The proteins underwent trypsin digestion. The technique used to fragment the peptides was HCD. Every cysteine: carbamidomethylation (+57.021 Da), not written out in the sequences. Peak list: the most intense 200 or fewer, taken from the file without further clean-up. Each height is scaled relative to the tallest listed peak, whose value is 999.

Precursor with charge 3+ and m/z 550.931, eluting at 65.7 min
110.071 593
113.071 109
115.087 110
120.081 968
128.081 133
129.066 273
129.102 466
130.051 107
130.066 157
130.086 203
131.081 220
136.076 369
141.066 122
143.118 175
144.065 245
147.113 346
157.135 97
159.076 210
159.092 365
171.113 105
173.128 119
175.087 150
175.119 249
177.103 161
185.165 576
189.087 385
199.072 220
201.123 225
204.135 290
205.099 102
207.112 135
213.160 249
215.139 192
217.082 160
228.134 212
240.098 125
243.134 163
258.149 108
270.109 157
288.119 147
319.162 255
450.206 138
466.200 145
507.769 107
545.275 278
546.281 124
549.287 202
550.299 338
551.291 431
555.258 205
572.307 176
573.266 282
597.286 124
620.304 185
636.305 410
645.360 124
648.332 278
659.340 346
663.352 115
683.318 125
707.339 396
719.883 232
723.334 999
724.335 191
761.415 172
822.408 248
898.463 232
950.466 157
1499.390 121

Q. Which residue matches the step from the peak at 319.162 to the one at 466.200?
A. The match is methionine (M) with oxidation: gap 147.038, residue mass 147.035.

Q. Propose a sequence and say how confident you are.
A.
#1 ASEWVQQVSGLM[Oxidation]DGK (0.99)

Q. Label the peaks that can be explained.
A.
mz,ion
147.113,y1
204.135,y2
319.162,y3
466.200,y4
636.305,y6
723.334,y7
822.408,y8
950.466,y9
159.076,b2
288.119,b3
573.266,b5
129.102,y1-H2O
130.086,y1-NH3
572.307,y6-CH4SO
659.340,y7-CH4SO
141.066,b2-H2O
270.109,b3-H2O
555.258,b5-H2O
683.318,b6-H2O
131.081,a2
545.275,a5
159.092,W immonium
546.281,a5 13C
724.335,y7 13C